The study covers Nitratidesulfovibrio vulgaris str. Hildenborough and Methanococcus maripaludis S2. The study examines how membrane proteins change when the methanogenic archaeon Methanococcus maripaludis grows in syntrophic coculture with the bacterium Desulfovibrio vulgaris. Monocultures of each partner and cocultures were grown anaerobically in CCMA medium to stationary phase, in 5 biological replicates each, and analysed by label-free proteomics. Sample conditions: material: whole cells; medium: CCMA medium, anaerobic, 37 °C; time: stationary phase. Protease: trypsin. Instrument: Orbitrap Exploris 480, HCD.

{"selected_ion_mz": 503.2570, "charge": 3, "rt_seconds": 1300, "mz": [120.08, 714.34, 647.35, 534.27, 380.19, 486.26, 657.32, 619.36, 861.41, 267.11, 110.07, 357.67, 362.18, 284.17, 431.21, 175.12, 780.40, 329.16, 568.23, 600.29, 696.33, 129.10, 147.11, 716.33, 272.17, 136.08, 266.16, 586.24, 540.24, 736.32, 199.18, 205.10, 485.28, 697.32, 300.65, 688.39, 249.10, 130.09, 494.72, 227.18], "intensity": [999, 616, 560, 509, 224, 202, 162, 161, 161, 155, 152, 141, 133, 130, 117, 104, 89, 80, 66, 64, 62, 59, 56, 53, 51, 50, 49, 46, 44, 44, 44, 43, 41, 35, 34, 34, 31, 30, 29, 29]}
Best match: HELPGLFGGGMQHK [very high, 99%]
Mods: none
Calculated mass: 1506.7402 Da
Share of listed intensity explained: 82%
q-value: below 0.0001
Source protein: Oxidoreductase, FAD/iron-sulfur cluster-binding domain protein (DVU_3071, Q726N5)
Observed mass: 1506.749 Da
Ion assignments: 120.08 = imm(F) | 714.34 = y7 | 647.35 = b6 | 534.27 = b5 | 380.19 = b3 | 657.32 = y6 | 619.36 = a6 | 861.41 = y8 | 267.11 = b2 | 110.07 = imm(H) | 357.67 = y7^2 | 362.18 = b3-18 | 284.17 = y2 | 431.21 = y8^2 | 329.16 = y6^2 | 600.29 = y5 | 129.10 = y1-18 | 147.11 = y1 | 266.16 = y2-18 | 205.10 = internal FG | 300.65 = y5^2 | 249.10 = b2-18 | 130.09 = y1-17